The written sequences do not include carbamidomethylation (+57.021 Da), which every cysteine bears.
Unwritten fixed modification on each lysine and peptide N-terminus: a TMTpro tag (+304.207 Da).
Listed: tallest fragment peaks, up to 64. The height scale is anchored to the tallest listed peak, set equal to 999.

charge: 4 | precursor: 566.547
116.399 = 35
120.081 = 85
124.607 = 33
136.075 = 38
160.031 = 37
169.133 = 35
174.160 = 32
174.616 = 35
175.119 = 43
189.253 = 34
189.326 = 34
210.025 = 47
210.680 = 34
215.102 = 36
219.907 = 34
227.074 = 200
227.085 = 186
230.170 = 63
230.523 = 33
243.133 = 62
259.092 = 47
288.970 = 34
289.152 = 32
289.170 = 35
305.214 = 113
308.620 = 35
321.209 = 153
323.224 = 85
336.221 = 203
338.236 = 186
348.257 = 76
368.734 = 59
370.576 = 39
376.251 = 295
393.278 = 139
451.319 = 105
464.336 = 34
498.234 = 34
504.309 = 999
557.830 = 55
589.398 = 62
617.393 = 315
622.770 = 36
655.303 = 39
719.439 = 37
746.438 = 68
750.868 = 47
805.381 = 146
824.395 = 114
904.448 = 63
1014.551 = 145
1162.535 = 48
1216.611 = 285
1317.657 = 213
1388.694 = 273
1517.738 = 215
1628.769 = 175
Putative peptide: AQIEEATSDYDREK - firm
Monoisotopic mass: 2262.1625 Da
Explained intensity: 58%
Bonds covered: 10 of 13
Peak labels:
- y1+ +K, 451.319
- y3++ +RE, 368.734
- y5+ +YD, 1014.551
- y7+ +SD, 1216.611
- y8+ +T, 1317.657
- y9+ +A, 1388.694
- y10+ +E, 1517.738
- b1+ +A, 376.251
- b2+ +Q, 504.309
- b3+ +I, 617.393
- b4+ +E, 746.438
- y3-NH3+, 719.439
- y11-H2O+, 1628.769
- a1+, 348.257
- a3+, 589.398
- IE internal, 243.133
- EE internal, 259.092
- imm Y, 136.075
- tag ion, 305.214

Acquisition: Protein cleavage by trypsin. Instrument used: Orbitrap Exploris 480. These are deconvoluted peaks, so an ion of higher charge, the precursor included, can appear at its 1+ m/z.